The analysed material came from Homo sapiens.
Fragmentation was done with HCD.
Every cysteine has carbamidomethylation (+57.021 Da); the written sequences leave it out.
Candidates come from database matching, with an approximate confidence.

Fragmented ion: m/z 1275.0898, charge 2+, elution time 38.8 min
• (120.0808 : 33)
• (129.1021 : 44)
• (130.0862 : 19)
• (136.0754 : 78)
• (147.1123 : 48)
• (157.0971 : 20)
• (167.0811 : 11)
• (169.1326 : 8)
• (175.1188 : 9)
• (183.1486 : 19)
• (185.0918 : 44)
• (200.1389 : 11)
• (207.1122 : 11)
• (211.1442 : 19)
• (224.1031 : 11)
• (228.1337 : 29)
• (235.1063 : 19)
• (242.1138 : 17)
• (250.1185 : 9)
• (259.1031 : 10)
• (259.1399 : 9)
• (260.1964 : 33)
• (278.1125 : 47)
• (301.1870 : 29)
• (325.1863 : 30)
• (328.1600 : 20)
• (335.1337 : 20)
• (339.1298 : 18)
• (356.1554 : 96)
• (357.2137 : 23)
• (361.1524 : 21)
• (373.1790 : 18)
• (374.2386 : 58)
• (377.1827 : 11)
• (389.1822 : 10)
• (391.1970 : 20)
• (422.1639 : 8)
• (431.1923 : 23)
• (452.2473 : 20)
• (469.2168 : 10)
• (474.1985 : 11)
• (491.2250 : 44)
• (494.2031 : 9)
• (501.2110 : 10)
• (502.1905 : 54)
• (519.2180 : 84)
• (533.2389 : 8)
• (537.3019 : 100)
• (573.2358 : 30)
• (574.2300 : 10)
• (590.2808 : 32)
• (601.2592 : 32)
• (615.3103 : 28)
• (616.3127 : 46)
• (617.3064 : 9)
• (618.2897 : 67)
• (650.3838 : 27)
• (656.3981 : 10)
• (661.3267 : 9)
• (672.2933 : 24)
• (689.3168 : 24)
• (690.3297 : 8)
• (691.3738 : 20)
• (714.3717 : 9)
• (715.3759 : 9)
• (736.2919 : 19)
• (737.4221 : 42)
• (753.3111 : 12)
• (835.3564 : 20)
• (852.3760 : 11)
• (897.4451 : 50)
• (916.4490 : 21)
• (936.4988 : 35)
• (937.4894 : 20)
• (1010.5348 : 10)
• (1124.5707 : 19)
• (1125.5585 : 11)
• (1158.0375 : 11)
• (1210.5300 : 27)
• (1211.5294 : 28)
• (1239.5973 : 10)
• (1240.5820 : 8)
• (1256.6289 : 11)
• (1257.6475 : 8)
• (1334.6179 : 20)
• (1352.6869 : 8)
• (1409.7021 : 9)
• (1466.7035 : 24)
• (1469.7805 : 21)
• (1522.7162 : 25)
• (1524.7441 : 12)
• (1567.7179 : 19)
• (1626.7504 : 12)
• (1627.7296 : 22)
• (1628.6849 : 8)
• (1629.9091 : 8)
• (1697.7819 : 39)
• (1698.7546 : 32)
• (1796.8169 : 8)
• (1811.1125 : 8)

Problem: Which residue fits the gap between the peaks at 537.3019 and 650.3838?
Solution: Here the gap is 113.0819, a match for leucine or isoleucine (L/I) with its residue mass of 113.0841.

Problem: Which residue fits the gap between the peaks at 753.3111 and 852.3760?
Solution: The interval measures 99.0649 and matches valine (V), residue mass 99.0684.

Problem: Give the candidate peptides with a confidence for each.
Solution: YAPSGNYVACGGLDNICSIYNLK
Conf.: 99%

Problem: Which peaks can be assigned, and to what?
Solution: 147.1123 [y1], 260.1964 [y2], 374.2386 [y3], 537.3019 [y4], 650.3838 [y5], 737.4221 [y6], 897.4451 [y7], 1010.5348 [y8], 1124.5707 [y9], 1239.5973 [y10], 1352.6869 [y11], 1409.7021 [y12], 1626.7504 [y14], 1697.7819 [y15], 1158.0375 [y21^2+], 235.1063 [b2], 753.3111 [b7], 852.3760 [b8], 129.1021 [y1-18], 130.0862 [y1-17], 357.2137 [y3-17], 736.2919 [b7-17], 835.3564 [b8-17], 207.1122 [a2], 224.1031 [internal PSG-18], 228.1337 [internal GGL], 242.1138 [internal PSG], 259.1031 [internal SGN], 335.1337 [internal GNY], 356.1554 [internal PSGN], 361.1524 [internal ICS], 377.1827 [internal NYV], 391.1970 [internal IYN], 422.1639 [internal SGNY], 494.2031 [internal YVAC], 519.2180 [internal PSGNY], 618.2897 [internal PSGNYV], 136.0754 [imm Y]

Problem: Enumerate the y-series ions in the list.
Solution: y1, y2, y3, y4, y5, y6, y7, y8, y9, y10, y11, y12, y14, y15 and y21.